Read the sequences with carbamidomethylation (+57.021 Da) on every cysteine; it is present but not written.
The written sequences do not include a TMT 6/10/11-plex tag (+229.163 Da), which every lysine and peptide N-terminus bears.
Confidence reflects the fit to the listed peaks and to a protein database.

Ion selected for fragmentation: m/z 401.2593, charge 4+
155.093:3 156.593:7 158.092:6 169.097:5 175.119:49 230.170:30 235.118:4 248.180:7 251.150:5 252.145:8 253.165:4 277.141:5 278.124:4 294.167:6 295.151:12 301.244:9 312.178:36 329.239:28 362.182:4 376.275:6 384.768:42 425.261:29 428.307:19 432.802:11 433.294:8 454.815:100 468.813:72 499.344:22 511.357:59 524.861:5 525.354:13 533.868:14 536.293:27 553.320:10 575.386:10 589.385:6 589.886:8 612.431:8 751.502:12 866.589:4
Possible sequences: {"VVAIRPAIQIHR": "firm, 99%"}
Modifications: only the fixed ones
Monoisotopic mass: 1601.0092 Da
Bonds covered: 11 of 11
Source protein: Chondroitin sulfate proteoglycan 4 (CSPG4, Q6UVK1)
Protein's organism: Homo sapiens
Order not shown by the fragments: none
Annotated peaks: y2 2+ at 156.593, y1-NH3 at 158.092, int PA at 169.097, y1 at 175.119, intact tag at 230.170, int IH at 251.150, y2-H2O at 294.167, y2-NH3 at 295.151, a1 at 301.244, y2 at 312.178, b1 at 329.239, b5 2+ at 384.768, y3 at 425.261, b2 at 428.307, b6 2+ at 433.294, b7 2+ at 468.813, b3 at 499.344, b8 2+ at 525.354, y4-NH3 at 536.293, y4 at 553.320, b9 2+ at 589.385, b9 2+ M+1 at 589.886, b4 at 612.431, b5-NH3 at 751.502

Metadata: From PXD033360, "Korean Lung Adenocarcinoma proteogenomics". The biological material was derived from Homo sapiens. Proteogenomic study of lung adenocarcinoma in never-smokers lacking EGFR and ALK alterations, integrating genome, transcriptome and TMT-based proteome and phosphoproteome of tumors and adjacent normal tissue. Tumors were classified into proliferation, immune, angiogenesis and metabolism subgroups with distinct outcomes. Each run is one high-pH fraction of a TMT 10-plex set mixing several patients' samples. Conditions of this sample: material: lung tissue; clinical group: never-smoker lung adenocarcinoma without EGFR or ALK alteration; extract: tryptic peptides, high-pH reversed-phase fraction, global proteome; fraction: 20. The sample was digested using trypsin. The spectra come from Q Exactive, and fragmentation was by HCD.